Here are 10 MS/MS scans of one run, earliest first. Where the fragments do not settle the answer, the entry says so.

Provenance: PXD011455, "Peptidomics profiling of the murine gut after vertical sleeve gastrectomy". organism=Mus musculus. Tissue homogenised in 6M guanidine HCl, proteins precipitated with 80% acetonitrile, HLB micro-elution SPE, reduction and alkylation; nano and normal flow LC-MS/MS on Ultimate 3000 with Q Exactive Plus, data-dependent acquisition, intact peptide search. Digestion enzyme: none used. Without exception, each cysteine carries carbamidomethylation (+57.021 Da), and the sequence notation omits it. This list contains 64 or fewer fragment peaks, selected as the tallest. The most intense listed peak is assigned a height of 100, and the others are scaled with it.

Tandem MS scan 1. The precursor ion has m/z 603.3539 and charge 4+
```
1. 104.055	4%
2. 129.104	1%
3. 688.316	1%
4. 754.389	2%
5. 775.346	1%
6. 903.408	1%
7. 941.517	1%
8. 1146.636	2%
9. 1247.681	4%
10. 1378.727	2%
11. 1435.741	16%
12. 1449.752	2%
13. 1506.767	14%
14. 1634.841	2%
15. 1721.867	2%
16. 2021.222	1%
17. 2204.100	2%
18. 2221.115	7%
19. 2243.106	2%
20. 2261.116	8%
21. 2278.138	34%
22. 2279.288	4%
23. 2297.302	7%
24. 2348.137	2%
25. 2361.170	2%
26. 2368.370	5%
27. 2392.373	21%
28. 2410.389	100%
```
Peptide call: IRTLREGDLKRLEKRREEL (low, 60%)
Peak assignments: y18 at 2297.302 | b8 at 941.517 | b16 at 2021.222 | b18 at 2279.288 | precursor at 2410.389

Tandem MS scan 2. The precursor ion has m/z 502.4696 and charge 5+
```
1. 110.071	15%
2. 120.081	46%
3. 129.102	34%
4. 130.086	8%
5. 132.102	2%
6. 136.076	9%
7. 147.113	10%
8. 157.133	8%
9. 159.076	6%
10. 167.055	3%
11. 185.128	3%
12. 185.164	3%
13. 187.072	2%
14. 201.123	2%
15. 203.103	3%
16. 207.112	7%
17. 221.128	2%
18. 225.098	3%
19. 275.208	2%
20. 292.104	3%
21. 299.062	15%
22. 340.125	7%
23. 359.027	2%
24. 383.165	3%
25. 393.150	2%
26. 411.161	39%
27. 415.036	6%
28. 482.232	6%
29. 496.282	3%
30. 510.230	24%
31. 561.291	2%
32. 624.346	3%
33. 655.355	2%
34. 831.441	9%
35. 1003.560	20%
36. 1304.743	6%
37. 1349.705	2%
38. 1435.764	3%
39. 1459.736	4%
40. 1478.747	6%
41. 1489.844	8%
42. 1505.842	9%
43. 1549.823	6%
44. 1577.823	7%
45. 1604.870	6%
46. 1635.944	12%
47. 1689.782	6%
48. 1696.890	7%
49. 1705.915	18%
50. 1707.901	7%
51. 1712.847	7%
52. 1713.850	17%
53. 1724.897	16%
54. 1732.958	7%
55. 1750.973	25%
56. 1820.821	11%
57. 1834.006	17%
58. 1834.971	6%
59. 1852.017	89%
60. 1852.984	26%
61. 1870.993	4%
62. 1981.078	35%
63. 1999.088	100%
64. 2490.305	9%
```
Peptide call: HSDAVFTDNYTRLRKQMAVKK (fairly high, 90%)
Chemical formula: C109H178N34O32S | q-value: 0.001 | Protein match: VIP peptides (Vip, P32648) | Protein positions: 125-145 | Species: Mus musculus | Order taken from the database: H1-S2, N9-V19
Peak assignments: y1 at 147.113 | y2 at 275.208 | y13 at 1635.944 | y14 at 1750.973 | y15 at 1852.017 | y16 at 1999.088 | b2 at 225.098 | b3 at 340.125 | b4 at 411.161 | b5 at 510.230 | y1-H2O at 129.102 | y1-NH3 at 130.086 | y14-H2O at 1732.958 | y15-H2O at 1834.006 | y16-H2O at 1981.078 | b4-H2O at 393.150 | a4 at 383.165 | a5 at 482.232 | internal DA-CO at 159.076 | internal DA at 187.072 | immonium H at 110.071 | immonium F at 120.081 | immonium Y at 136.076

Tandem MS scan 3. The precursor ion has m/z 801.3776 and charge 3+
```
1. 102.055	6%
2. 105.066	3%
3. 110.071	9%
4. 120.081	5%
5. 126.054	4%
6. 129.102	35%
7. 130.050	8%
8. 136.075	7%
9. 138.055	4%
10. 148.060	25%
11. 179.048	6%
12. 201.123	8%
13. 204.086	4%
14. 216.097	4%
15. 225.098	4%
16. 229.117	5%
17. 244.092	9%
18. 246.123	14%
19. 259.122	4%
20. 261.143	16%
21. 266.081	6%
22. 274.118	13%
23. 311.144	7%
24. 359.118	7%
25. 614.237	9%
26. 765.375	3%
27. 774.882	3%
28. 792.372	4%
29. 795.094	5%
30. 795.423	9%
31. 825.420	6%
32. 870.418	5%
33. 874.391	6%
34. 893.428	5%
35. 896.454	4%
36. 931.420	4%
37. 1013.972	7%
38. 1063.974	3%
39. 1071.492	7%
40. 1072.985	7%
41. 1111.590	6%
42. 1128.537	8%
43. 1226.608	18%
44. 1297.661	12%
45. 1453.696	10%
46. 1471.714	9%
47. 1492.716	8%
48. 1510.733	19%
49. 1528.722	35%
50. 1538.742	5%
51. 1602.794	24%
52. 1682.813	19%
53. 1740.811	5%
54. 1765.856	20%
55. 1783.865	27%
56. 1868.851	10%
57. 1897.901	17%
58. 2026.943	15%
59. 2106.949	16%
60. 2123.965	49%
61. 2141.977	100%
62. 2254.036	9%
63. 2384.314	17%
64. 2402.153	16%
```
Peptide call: SWKPRSQLQDASSGPGTNEDLE (high, 99%)
Chemical formula: C100H156N30O39 | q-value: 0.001 | Protein match: Gastrin (Gast, P48757) | Protein positions: 22-43 | Species: Mus musculus | Order taken from the database: S1-W2, K3-Q9, P15-G16
Peak assignments: y1 at 148.060 | y2 at 261.143 | y8 at 874.391 | b2 at 274.118 | b9 at 1111.590 | b10 at 1226.608 | b11 at 1297.661 | b13 at 1471.714 | b14 at 1528.722 | b16 at 1682.813 | b17 at 1783.865 | b18 at 1897.901 | b19 at 2026.943 | b19++ at 1013.972 | b20 at 2141.977 | b20++ at 1071.492 | y1-H2O at 130.050 | b13-H2O at 1453.696 | b14-H2O at 1510.733 | b17-H2O at 1765.856 | b20-H2O at 2123.965 | a2 at 246.123 | internal DL-CO at 201.123 | internal SQ at 216.097 | internal DL at 229.117 | internal QD at 244.092 | internal NED at 359.118 | internal PGTNED at 614.237 | immonium E at 102.055

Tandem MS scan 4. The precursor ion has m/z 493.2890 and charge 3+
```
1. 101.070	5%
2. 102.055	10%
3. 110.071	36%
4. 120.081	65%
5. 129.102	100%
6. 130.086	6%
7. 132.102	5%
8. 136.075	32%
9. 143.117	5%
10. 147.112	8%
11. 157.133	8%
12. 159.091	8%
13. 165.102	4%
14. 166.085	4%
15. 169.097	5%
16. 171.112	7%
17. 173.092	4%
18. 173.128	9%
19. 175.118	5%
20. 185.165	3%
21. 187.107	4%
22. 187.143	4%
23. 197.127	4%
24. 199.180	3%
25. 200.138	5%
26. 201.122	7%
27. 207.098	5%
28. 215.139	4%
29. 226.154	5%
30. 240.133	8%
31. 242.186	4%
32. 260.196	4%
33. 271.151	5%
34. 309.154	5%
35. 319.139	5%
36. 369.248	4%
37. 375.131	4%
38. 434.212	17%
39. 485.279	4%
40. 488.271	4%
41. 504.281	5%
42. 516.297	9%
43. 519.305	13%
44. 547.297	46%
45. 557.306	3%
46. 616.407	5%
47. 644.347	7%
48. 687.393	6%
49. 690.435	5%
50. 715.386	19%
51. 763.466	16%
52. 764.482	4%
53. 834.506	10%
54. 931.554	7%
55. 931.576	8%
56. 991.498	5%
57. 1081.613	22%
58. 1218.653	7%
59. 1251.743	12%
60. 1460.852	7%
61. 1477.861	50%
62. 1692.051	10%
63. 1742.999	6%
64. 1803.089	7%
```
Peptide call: NRYLPAFEKVLK (high, 99%)
Chemical formula: C70H112N18O17 | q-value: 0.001 | Order taken from the database: N1-R2, K9-V10
Peak assignments: y1 at 147.112 | y2 at 260.196 | y5 at 616.407 | y6 at 763.466 | y7 at 834.506 | y8 at 931.554 | b2 at 271.151 | b3 at 434.212 | b4 at 547.297 | b5 at 644.347 | b6 at 715.386 | b8 at 991.498 | b10 at 1218.653 | y1-H2O at 129.102 | y1-NH3 at 130.086 | y2-H2O at 242.186 | a4 at 519.305 | a6 at 687.393 | internal FEKV at 504.281 | immonium E at 102.055 | immonium F at 120.081 | immonium Y at 136.075

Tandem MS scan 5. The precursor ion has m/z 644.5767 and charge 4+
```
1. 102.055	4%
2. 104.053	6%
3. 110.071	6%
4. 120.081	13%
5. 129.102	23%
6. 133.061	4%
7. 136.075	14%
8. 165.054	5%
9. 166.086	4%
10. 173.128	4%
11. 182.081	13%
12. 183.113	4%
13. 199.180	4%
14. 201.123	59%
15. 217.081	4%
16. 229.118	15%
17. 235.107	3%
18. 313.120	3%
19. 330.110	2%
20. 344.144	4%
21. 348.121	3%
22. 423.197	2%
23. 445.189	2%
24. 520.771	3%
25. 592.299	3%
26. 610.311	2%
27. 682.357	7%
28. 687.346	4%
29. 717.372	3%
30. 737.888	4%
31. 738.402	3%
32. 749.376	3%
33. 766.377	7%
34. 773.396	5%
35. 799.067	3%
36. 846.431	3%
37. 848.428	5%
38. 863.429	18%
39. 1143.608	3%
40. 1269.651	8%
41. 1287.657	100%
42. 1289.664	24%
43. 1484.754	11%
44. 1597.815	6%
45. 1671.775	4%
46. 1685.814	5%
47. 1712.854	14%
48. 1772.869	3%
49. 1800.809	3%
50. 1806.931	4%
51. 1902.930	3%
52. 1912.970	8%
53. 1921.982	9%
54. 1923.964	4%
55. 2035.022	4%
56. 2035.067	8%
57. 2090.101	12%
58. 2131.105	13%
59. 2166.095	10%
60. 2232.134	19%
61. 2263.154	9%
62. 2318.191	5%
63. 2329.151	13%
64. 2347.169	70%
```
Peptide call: DLDTMVKEQKGKGPGGAPPKDLMY (fairly high, 90%)
Chemical formula: C112H183N29O36S2 | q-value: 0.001 | Protein match: Gastrokine-1 (Gkn1, Q9CR36) | Protein positions: 96-119 | Species: Mus musculus | Order taken from the database: D1-L2, M5-K7, E8-K12, G13-A17, P19-K20
Peak assignments: y1 at 182.081 | y2 at 313.120 | y6 at 766.377 | y7 at 863.429 | y17 at 1772.869 | y20 at 2131.105 | y21 at 2232.134 | y22 at 2347.169 | b2 at 229.118 | b3 at 344.144 | b4 at 445.189 | b12++ at 687.346 | b17 at 1712.854 | b20 at 2035.067 | b21+++ at 717.372 | b22 at 2263.154 | y22-H2O at 2329.151 | b17-NH3++ at 848.428 | a2 at 201.123 | internal DT at 217.081 | internal DTM-H2O at 330.110 | internal DTM at 348.121 | internal PPKDLM at 682.357 | immonium E at 102.055 | immonium M at 104.053 | immonium Y at 136.075

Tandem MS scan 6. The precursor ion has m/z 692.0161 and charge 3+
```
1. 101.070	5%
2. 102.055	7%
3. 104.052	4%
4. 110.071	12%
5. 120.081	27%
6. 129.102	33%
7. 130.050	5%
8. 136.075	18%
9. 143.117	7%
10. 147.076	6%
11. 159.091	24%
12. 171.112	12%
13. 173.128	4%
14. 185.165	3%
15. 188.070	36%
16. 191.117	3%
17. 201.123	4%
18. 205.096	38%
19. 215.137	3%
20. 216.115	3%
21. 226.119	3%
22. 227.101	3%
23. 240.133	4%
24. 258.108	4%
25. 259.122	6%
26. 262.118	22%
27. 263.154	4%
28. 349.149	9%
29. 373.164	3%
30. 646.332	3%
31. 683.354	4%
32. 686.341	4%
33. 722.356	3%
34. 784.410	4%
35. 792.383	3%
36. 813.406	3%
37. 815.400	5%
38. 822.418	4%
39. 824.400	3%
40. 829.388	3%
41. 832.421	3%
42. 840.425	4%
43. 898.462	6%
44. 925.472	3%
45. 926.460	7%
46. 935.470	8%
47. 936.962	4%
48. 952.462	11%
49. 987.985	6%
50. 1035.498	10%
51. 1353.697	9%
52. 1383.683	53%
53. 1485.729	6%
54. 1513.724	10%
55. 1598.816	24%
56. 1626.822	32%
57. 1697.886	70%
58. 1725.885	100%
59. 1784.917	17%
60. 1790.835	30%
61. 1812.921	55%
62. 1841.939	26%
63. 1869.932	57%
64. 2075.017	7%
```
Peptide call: VALPRSCPSAGTRCLVSGW (high, 99%)
Chemical formula: C88H144N28O26S2 | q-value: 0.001 | Protein match: trypsin (Prss3b, Q9CPN9) | Protein positions: 127-145 | Species: Mus musculus | Order taken from the database: P4-C7, P8-A10, G11-R13
Peak assignments: y1 at 205.096 | y2 at 262.118 | y3 at 349.149 | y9 at 1035.498 | y16 at 1790.835 | y17++ at 952.462 | y18++ at 987.985 | b2 at 171.112 | b7 at 784.410 | b13 at 1353.697 | b14 at 1513.724 | b15 at 1626.822 | b16 at 1725.885 | b17 at 1812.921 | b18 at 1869.932 | b18++ at 935.470 | b18-H2O++ at 926.460 | a2 at 143.117 | a14 at 1485.729 | a15 at 1598.816 | a16 at 1697.886 | a17 at 1784.917 | a18 at 1841.939 | precursor-NH3+++ at 686.341 | immonium W at 159.091

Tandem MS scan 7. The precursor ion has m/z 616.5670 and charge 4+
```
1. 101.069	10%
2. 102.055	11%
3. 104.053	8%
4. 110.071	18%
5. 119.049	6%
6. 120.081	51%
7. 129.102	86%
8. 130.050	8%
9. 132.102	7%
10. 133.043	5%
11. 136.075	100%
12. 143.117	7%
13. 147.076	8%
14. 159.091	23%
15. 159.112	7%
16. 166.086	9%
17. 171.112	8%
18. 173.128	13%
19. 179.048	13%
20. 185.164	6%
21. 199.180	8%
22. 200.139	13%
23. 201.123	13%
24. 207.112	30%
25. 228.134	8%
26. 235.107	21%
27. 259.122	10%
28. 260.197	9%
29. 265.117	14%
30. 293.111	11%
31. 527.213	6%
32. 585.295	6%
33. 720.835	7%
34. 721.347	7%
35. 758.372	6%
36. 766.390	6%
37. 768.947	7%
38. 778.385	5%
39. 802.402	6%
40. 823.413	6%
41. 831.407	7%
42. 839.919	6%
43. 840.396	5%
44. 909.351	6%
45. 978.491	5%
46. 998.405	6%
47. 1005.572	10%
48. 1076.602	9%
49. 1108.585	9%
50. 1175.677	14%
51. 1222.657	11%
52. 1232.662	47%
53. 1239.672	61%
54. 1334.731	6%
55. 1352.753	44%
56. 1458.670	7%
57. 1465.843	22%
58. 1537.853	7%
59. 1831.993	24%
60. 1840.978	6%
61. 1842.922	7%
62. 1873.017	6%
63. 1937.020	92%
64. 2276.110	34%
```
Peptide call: YAYEPSDTALLYDNM(ox)KKALKL (fairly high, 90%)
Chemical formula: C112H175N25O35S | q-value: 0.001 | Protein match: Anterior gradient protein 2 homolog (Agr2, O88312) | Protein positions: 150-170 | Species: Mus musculus | Order taken from the database: Y1-A2, Y3-E4, P5-T8, D13-L19
Peak assignments: y1 at 132.102 | y2 at 260.197 | y9 at 1076.602 | y10 at 1239.672 | y11 at 1352.753 | y12 at 1465.843 | y13++ at 768.947 | y17 at 1937.020 | b2 at 235.107 | b4 at 527.213 | b9 at 998.405 | y10-CH4SO at 1175.677 | y10-NH3 at 1222.657 | y11-H2O at 1334.731 | b8-H2O at 909.351 | a2 at 207.112 | internal KA at 200.139 | internal YE-CO at 265.117 | internal YE at 293.111 | immonium E at 102.055 | immonium M at 104.053 | immonium Y at 136.075

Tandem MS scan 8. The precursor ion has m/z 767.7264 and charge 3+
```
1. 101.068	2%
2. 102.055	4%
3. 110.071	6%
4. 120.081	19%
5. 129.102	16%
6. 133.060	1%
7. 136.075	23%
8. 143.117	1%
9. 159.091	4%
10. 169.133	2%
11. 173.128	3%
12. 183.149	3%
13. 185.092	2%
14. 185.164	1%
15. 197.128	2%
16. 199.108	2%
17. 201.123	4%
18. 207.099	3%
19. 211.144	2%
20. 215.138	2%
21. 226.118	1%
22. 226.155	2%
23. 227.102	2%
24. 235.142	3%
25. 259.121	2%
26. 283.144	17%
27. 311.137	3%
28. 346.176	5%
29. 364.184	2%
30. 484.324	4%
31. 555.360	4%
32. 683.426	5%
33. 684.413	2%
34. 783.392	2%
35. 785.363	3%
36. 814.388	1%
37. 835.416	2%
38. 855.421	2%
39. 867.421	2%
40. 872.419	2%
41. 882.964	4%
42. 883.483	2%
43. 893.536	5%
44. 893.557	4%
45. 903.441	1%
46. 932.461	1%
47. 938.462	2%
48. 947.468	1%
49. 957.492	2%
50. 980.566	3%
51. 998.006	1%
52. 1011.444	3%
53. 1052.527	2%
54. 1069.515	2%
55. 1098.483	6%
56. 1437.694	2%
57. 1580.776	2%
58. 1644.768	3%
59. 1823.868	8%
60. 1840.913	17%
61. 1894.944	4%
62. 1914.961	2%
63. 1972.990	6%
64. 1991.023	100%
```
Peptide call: YFPEERWSPESPLQAPRVL (fairly high, 90%)
Chemical formula: C107H157N27O30 | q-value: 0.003 | Protein match: Procollagen galactosyltransferase 1 (Colgalt1, Q8K297) | Protein positions: 32-50 | Species: Mus musculus | Order taken from the database: Y1-F2, P3-E4, E5-S11, P12-L13, P16-L19
Peak assignments: y4 at 484.324 | y5 at 555.360 | y6 at 683.426 | y8 at 893.557 | y15++ at 882.964 | y17 at 1991.023 | b2 at 311.137 | y17-H2O at 1972.990 | a2 at 283.144 | internal PL-CO at 183.149 | internal SP at 185.092 | internal PE-CO at 199.108 | internal PL at 211.144 | internal PE at 227.102 | immonium E at 102.055 | immonium F at 120.081 | immonium Y at 136.075 | immonium W at 159.091

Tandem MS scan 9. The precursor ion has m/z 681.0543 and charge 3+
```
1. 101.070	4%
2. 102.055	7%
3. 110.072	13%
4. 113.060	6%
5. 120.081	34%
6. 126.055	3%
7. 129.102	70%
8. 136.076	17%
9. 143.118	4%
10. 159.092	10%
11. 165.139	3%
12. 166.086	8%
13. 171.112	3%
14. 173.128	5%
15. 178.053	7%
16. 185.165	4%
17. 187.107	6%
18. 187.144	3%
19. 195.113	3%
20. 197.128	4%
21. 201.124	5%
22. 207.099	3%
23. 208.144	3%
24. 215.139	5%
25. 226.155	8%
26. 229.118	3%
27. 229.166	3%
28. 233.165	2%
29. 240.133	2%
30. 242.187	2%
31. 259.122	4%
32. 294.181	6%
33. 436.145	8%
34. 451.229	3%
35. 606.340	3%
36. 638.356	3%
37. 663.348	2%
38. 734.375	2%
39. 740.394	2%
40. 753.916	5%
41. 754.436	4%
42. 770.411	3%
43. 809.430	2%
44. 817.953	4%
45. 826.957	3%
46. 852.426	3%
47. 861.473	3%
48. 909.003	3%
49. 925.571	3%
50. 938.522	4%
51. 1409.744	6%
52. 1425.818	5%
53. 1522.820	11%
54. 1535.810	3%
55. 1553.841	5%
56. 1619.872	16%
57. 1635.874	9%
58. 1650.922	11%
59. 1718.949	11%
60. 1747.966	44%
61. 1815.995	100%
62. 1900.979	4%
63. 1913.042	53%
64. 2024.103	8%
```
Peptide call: KPPPDGPYVEVVRTVLKF (fairly high, 90%)
Chemical formula: C97H153N23O25 | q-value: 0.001 | Protein match: Glutathione S-transferase A4 (Gsta4, P24472) | Protein positions: 205-222 | Species: Mus musculus | Order taken from the database: P4-Y8, V9-T14
Peak assignments: y1 at 166.086 | y2 at 294.181 | y15 at 1718.949 | y16 at 1815.995 | y17 at 1913.042 | y17+++ at 638.356 | b2 at 226.155 | b8 at 852.426 | b14 at 1535.810 | b15++ at 817.953 | b16 at 1747.966 | b17++ at 938.522 | b2-H2O at 208.144 | b15-NH3++ at 809.430 | internal TV-CO at 173.128 | internal PP at 195.113 | internal TV at 201.124 | internal VE at 229.118 | internal LK at 242.187 | immonium E at 102.055 | immonium F at 120.081 | immonium Y at 136.076

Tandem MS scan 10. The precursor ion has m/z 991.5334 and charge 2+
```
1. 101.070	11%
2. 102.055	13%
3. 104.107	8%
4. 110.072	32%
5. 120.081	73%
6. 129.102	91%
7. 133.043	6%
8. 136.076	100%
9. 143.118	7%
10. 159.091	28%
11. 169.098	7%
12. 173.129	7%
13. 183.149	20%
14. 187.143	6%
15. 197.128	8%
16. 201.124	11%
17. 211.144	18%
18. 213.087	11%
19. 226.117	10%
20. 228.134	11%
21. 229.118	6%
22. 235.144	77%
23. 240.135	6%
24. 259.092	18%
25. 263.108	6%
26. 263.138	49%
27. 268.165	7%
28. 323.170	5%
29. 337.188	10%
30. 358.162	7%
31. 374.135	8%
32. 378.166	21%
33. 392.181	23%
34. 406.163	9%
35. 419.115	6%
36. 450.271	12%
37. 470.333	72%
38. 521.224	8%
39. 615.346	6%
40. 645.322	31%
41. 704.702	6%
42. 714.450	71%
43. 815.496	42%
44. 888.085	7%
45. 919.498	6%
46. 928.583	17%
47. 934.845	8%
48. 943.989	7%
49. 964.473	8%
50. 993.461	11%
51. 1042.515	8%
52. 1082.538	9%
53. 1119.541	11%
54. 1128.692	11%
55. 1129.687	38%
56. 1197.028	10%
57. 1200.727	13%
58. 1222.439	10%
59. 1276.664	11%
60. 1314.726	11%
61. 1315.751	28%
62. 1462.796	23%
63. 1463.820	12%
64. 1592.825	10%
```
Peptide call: YVEEFDASLLTPFPLLK (high, 99%)
Chemical formula: C96H144N18O27 | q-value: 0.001 | Order taken from the database: Y1-V2, F5-A7, S8-L9, P12-F13, P14-K17
Peak assignments: y4 at 470.333 | y6 at 714.450 | y7 at 815.496 | y8 at 928.583 | y10 at 1128.692 | b2 at 263.138 | b3 at 392.181 | b4 at 521.224 | y1-H2O at 129.102 | a2 at 235.144 | internal SL-CO at 173.129 | internal PL-CO at 183.149 | internal SL at 201.124 | internal PL at 211.144 | internal VE at 229.118 | internal EE at 259.092 | internal VEE at 358.162 | internal EEF at 406.163 | immonium E at 102.055 | immonium F at 120.081 | immonium Y at 136.076